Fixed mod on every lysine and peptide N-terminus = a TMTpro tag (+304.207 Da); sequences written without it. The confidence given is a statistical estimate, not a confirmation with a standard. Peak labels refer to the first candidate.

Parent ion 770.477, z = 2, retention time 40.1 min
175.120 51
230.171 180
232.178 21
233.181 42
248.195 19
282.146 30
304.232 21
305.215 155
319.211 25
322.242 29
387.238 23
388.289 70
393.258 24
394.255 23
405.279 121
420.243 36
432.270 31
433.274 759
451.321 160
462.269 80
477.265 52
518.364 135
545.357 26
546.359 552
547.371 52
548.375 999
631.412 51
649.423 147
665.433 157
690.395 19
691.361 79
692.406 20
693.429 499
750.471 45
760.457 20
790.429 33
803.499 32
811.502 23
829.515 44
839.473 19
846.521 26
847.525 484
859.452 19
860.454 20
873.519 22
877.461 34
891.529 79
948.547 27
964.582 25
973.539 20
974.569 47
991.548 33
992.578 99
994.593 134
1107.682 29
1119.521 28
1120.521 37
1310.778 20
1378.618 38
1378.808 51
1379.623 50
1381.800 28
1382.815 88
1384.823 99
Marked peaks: y1 (451.32), y2 (548.38), y3 (649.42), y4 (750.47), y5 (847.53), y6 (994.59), y7 (1107.68), b1 (433.27), b2 (546.36), b3 (693.43), b5 (891.53), b6 (992.58), y3-H2O (631.41), y5-H2O (829.52), b5-H2O (873.52), b6-H2O (974.57), a1 (405.28), a2 (518.36), a3 (665.43), a6 (964.58), intact tag (305.22)
Peptide candidates:
* QIFPTTPK, confident, 99%
PTMs: only the fixed ones
Chemical formula: C60[13C]14H120N12[15N]4O18
Monoisotopic mass: 1538.9318 Da
Matched intensity: 74%
From protein: Cardiomyopathy-associated protein 5 (Cmya5, Q70KF4)
Position in protein: 2847-2854
Precursor neutral mass: 1538.939 Da

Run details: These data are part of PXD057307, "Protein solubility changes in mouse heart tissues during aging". Organism of origin: Mus musculus. Sample conditions: material: heart tissue; fraction: 31. Proteins were proteolysed with trypsin. Tandem mass spectra were obtained on Q Exactive HF by means of HCD fragmentation.